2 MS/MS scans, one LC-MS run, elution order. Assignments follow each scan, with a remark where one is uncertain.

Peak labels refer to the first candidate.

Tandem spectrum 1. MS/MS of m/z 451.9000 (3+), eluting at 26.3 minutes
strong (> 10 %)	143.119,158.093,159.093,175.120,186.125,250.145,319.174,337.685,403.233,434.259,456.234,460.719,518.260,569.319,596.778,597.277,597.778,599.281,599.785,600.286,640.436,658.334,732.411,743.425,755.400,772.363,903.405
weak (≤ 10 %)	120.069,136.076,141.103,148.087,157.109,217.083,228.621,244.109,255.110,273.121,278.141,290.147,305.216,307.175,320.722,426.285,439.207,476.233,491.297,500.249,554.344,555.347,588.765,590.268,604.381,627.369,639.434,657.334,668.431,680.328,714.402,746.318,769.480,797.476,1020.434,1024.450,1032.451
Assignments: y1 175.12, y2 290.15, y3 403.23, y4 518.26, y5^2 337.69, y7^2 460.72, b1 434.26, b3 680.33, b5^2 476.23, y1-H2O 157.11, y1-NH3 158.09, y2-NH3 273.12, y4-H2O 500.25, y5-NH3 657.33, y6-NH3 772.36, y7-NH3 903.41, whole tag 305.22
Interpretation: [TMTpro]-EMDRDLDR [0.95]
Formula: C48[13C]7H93N15[15N]2O20S; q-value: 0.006

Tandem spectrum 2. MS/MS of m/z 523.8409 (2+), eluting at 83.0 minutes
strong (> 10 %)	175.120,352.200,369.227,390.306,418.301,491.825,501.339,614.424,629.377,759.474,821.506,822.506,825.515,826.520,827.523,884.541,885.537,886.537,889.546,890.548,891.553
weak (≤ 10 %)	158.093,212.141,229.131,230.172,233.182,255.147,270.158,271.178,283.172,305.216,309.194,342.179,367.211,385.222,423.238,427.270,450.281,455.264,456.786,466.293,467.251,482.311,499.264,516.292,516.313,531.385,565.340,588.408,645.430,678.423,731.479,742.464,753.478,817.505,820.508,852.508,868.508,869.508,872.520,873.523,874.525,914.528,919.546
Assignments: y1 175.12, y5 516.29, y6 629.38, b1 418.30, b2 531.39, b3 588.41, b4 645.43, b5 759.47, y1-NH3 158.09, y2-NH3 271.18, y3-NH3 385.22, y5-NH3 499.26, a1 390.31, a5 731.48, whole tag 305.22
Interpretation: [TMTpro]-LLGGNIR [0.45] or [TMTpro]-ILGGNLR [0.45]
These differ only by I and L, which have the same mass.

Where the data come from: Organism: Mus musculus. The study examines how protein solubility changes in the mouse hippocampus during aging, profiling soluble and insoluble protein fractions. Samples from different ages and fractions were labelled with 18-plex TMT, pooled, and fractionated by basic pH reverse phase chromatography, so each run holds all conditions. Recorded for this sample: run type: fraction series; material: hippocampus; fraction: 12. The proteins had been digested by trypsin. Instrument: Orbitrap Exploris 480, HCD.